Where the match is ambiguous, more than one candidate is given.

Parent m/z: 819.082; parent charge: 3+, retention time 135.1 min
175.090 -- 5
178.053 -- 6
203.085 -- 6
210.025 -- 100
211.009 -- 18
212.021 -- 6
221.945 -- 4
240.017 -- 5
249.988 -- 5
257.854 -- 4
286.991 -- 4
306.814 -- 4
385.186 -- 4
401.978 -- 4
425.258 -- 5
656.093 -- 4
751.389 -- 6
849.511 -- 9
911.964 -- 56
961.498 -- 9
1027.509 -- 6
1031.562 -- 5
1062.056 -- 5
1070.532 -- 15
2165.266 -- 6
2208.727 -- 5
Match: MALSMVPEWFEVADVPRPPQR (prob. 90%)
Theoretical neutral mass: 2454.2188 Da; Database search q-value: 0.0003; Residues whose order the peaks leave open: M1-A2, S4-M5, P7-D14, V15-R21
Interpreted peaks:
175.090 -- 5 (a2)
178.053 -- 6 (unassigned)
203.085 -- 6 (b2)
210.025 -- 100 (unassigned)
211.009 -- 18 (unassigned)
212.021 -- 6 (unassigned)
221.945 -- 4 (unassigned)
240.017 -- 5 (unassigned)
249.988 -- 5 (unassigned)
257.854 -- 4 (unassigned)
286.991 -- 4 (unassigned)
306.814 -- 4 (unassigned)
385.186 -- 4 (b4-H2O)
401.978 -- 4 (unassigned)
425.258 -- 5 (y7++)
656.093 -- 4 (unassigned)
751.389 -- 6 (unassigned)
849.511 -- 9 (y7)
911.964 -- 56 (y15++)
961.498 -- 9 (y16++)
1027.509 -- 6 (unassigned)
1031.562 -- 5 (unassigned)
1062.056 -- 5 (unassigned)
1070.532 -- 15 (y18++)
2165.266 -- 6 (unassigned)
2208.727 -- 5 (unassigned)

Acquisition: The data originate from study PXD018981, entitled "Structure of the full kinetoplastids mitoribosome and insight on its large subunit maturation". Organisms in this study: Leishmania tarentolae and Trypanosoma cruzi cruzi. Proteins were cut into peptides with trypsin. MS used: Q Exactive.